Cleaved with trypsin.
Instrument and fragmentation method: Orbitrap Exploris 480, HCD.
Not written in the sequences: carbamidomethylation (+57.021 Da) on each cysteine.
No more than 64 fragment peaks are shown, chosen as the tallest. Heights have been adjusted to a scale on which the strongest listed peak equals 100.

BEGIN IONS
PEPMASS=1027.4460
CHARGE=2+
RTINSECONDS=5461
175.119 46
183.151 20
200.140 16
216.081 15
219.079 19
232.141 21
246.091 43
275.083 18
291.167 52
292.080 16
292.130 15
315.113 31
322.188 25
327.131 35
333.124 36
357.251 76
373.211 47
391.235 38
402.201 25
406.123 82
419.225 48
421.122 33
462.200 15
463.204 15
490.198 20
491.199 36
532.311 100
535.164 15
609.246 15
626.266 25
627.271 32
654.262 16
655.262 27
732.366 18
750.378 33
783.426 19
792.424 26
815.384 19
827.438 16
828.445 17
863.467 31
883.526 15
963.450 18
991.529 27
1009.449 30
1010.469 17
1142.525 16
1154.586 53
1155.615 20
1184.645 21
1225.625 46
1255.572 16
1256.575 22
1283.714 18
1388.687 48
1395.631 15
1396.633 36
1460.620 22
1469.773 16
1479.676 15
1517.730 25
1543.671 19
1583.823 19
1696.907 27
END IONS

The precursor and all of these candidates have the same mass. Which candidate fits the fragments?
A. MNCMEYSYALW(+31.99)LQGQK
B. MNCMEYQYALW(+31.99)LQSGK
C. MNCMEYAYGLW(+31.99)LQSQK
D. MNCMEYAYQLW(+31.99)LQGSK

MNCMEYAYQLW(+31.99)LQGSK, option D. Match counts for b and y ions: 5 for A, 10 for B, 7 for C and 12 for D.

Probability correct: 90%
Ions assigned:
246.091 → b2
291.167 → y3
402.201 → y4-NH3
406.123 → b3
419.225 → y4
421.122 → CME internal
532.311 → y5
535.164 → NCME internal
732.366 → y6-H2O
750.378 → y6
863.467 → y7
991.529 → y8
1154.586 → y9
1225.625 → y10
1388.687 → y11
1517.730 → y12